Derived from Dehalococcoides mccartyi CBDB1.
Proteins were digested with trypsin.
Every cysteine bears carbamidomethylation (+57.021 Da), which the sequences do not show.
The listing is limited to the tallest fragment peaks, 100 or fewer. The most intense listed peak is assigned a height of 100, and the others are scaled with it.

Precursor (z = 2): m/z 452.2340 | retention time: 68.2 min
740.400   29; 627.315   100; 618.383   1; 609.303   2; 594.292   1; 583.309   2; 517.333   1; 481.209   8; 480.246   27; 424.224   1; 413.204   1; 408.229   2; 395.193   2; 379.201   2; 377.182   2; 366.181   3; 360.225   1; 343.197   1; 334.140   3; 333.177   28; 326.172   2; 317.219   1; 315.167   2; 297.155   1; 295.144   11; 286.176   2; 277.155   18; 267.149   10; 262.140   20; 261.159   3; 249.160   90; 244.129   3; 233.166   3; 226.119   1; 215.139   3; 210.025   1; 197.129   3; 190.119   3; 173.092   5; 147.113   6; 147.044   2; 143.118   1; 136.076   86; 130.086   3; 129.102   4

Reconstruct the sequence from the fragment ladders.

The precursor's neutral mass is 902.453 Da, given m/z 452.2340 and charge 2+.

y series read C-terminus first; origin at water plus a proton (19.018):
y1 147.113: +128.095 = K
y2 262.140: +115.027 = D
y3 333.177: +71.037 = A
y4 480.246: +147.069 = F
y5 627.315: +147.069 = F
y6 740.400: +113.085 = L/I
Whole peptide (MH+) minus the last y ion: 163.06 = Y

b series, N-terminal end first, starting from the mass of a proton (1.007):
b2 277.155: +276.148 = possibly L/I + Y
b3 424.224: +147.069 = F

Record: peptide YLFFADK, matched; mass 902.454 Da, calculated. The mass differences alone cannot distinguish L from I.

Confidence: secure, 99%
Peak labels:
y1-18: 129.102
y1-17: 130.086
imm. Y: 136.076
y1: 147.113
internal-LF-28: 233.166
y2-18: 244.129
a2: 249.160
internal-LF: 261.159
y2: 262.140
internal-FF-28: 267.149
b2: 277.155
internal-FF: 295.144
y3-18: 315.167
y3: 333.177
internal-FAD: 334.140
internal-FFA: 366.181
internal-LFF: 408.229
b3: 424.224
y4: 480.246
internal-FFAD: 481.209
y5-18: 609.303
y5: 627.315
y6: 740.400